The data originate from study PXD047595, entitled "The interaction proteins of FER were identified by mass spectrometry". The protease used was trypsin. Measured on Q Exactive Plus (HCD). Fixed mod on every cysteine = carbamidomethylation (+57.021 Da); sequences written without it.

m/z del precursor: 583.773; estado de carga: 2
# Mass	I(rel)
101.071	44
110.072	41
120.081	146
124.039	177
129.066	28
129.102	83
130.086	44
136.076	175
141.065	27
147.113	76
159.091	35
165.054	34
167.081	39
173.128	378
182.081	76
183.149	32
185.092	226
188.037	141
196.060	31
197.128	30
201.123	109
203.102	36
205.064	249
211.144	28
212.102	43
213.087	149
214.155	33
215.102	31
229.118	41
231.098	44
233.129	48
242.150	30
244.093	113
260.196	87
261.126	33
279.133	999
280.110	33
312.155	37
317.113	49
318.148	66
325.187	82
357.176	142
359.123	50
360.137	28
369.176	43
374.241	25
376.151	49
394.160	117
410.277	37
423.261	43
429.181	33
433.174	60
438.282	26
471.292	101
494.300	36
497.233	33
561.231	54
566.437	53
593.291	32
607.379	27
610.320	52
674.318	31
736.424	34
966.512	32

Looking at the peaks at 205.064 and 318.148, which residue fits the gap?
They sit 113.084 apart, and that matches leucine or isoleucine (L/I) (residue mass 113.084).

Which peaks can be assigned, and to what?
182.08: y1, 279.13: y2, 394.16: y3, 205.06: b2, 318.15: b3, 433.17: b4, 561.23: b5, 674.32: b6, 376.15: y3-H2O, 141.07: b2-CH4SO, 369.18: b4-CH4SO, 497.23: b5-CH4SO, 610.32: b6-CH4SO, 312.16: internal-VDP, 357.18: internal-LDQ, 101.07: Imm-Q, 136.08: Imm-Y

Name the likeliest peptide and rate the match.
GM(+15.99)LDQIVDPY
Match confidence: 99%

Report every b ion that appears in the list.
b2, b3, b4, b5 and b6.

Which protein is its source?
Receptor-like protein kinase FERONIA (FER, Q9SCZ4), residues 760 to 769; number of other genes with the same peptide: 4.

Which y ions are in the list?
y1, y2 and y3.

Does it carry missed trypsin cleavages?
None present.